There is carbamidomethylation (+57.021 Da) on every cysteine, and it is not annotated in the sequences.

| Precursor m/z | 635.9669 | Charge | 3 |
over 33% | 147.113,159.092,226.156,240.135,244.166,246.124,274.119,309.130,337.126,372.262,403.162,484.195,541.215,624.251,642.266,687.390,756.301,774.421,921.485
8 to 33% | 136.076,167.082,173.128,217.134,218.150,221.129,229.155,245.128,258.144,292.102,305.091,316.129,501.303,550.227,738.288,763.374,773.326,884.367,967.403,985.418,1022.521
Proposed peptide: [+27.9949]-NGHFGTNQTFSWEKPK
Est. probability: 90%
Formula: C86H120N24O26
Monoisotopic mass: 1904.8806 Da
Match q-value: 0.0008
From protein: S-adenosylmethionine synthase (SMACR_04316, A0A8S8ZY57)
Position in protein: 376-391
Species: Sordaria macrospora
Observed mass: 1904.879 Da
Fragment matches:
147.113,y1
244.166,y2
372.262,y3
501.303,y4
687.390,y5
774.421,y6
921.485,y7
337.126,b3
484.195,b4
541.215,b5
642.266,b6
756.301,b7
884.367,b8
985.418,b9
226.156,y2-H2O
624.251,b6-H2O
967.403,b9-H2O
309.130,a3
240.135,int EK-H2O
246.124,int SW-CO
258.144,int EK
274.119,int SW
316.129,int WE
403.162,int SWE
550.227,int FSWE
159.092,Imm-W

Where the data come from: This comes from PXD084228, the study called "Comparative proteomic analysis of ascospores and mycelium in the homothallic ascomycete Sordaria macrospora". Species sampled: Sordaria macrospora. Sample details: genotype: wild type; medium: SWG medium. Proteins were cut into peptides with trypsin. For these measurements the instrument was Q Exactive HF and fragmentation was done by HCD.